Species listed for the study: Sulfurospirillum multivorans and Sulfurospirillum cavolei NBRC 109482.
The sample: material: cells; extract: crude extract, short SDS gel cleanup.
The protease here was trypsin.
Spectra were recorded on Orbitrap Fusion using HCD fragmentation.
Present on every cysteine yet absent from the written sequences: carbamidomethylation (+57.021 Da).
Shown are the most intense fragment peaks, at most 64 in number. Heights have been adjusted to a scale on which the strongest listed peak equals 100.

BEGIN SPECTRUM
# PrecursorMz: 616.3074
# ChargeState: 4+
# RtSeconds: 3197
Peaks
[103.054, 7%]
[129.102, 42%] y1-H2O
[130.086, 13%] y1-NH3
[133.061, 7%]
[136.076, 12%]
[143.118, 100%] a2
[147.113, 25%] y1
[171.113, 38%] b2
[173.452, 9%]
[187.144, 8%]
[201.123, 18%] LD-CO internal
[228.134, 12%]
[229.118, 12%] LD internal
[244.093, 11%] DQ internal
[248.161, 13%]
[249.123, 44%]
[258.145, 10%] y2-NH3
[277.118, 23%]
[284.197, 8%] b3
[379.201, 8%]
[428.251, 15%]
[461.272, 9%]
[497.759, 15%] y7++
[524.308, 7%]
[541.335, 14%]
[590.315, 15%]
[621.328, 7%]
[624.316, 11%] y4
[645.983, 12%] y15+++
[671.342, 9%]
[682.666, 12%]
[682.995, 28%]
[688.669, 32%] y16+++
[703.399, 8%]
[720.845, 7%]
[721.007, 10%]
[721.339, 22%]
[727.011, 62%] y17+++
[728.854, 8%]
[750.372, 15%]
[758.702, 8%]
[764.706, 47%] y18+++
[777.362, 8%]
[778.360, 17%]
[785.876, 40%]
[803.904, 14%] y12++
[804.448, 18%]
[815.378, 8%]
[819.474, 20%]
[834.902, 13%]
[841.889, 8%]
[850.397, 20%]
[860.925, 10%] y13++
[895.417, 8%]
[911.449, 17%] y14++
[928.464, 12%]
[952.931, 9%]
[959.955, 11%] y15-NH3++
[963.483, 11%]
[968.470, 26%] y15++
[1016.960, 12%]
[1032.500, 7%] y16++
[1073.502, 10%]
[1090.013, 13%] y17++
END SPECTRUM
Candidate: GLLDQNTNPTREEVRDW[Oxidation]FQK (0.70)
Precursor neutral mass: 2461.200 Da